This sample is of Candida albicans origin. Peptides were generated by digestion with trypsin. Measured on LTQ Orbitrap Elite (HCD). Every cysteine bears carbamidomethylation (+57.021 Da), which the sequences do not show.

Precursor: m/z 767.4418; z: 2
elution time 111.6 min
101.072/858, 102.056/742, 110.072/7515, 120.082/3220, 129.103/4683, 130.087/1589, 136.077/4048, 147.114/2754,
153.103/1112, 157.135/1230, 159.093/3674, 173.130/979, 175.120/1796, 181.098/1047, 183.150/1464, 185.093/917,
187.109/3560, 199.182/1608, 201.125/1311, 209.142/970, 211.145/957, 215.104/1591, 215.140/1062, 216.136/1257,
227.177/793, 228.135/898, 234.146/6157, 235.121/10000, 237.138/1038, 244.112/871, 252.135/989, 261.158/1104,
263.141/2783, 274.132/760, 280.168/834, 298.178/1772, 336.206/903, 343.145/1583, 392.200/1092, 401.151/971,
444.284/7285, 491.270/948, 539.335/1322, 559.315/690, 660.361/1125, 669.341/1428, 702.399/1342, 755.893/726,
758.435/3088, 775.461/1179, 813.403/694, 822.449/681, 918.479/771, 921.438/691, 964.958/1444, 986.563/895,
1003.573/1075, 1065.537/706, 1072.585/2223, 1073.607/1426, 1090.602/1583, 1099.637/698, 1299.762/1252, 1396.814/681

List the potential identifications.
HPSLLNLVTDPISK (0.99)

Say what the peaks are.
147.114: y1; 234.146: y2; 444.284: y4; 559.315: y5; 660.361: y6; 986.563: y9; 1099.637: y10; 1299.762: y12; 1396.814: y13; 235.121: b2; 1090.602: b10; 129.103: y1-H2O; 130.087: y1-NH3; 216.136: y2-H2O; 1072.585: b10-H2O; 758.435: parent-H2O^2; 173.130: int(SL-CO); 183.150: int(PI-CO); 185.093: int(PS); 199.182: int(LL-CO); 201.125: int(SL); 211.145: int(PI); 227.177: int(LL); 228.135: int(LN); 280.168: int(PSL-H2O); 298.178: int(PSL); 110.072: Imm-H

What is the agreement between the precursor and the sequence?
The calculated value is m/z 767.4354, and the resulting error is +8.3 ppm.

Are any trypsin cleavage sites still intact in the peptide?
None present.

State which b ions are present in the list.
b2 and b10.